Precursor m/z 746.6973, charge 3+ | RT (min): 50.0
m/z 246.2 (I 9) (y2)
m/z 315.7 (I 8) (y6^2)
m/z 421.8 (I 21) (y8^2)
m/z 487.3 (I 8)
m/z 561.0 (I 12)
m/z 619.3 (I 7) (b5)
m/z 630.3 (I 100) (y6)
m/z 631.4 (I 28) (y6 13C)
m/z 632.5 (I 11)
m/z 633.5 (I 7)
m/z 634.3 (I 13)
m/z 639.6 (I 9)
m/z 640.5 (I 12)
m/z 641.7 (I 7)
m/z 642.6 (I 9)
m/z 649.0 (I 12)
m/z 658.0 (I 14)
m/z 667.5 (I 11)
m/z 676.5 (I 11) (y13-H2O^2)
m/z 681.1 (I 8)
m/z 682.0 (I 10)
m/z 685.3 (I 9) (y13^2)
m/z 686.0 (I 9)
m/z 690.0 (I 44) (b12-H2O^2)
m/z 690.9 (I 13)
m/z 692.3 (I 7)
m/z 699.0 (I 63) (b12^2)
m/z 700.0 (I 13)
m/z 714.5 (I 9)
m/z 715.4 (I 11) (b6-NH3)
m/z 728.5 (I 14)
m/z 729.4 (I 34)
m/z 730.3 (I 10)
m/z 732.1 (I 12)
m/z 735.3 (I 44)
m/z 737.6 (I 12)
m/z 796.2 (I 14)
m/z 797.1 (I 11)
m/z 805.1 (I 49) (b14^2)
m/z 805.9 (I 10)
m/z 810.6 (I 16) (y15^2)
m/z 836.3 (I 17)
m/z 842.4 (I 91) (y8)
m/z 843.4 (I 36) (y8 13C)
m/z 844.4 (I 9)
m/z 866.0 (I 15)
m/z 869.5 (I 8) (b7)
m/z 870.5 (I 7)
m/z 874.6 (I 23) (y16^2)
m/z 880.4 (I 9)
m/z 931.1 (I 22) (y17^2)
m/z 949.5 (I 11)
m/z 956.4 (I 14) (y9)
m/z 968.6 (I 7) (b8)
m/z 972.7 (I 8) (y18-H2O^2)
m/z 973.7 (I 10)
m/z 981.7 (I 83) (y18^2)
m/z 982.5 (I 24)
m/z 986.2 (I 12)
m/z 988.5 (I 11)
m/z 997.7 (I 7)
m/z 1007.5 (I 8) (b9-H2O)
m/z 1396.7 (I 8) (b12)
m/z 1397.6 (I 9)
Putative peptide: FETLQLHVGQENPDPATDAR
Match probability: 0.99
Molecular formula: C96H148N28O34
Monoisotopic mass: 2237.0713 Da
Error: -0.5 ppm
Intensity explained: 58%
Order taken from the database: F1-E2, L6-H7, G9-E11, P13-D14, P15-D18, A19-R20

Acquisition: Protein digestion was performed with trypsin. Tandem mass spectra were obtained on LTQ Orbitrap Velos by means of CID fragmentation. Fragments were measured at unit resolution, so match them within 0.5 m/z.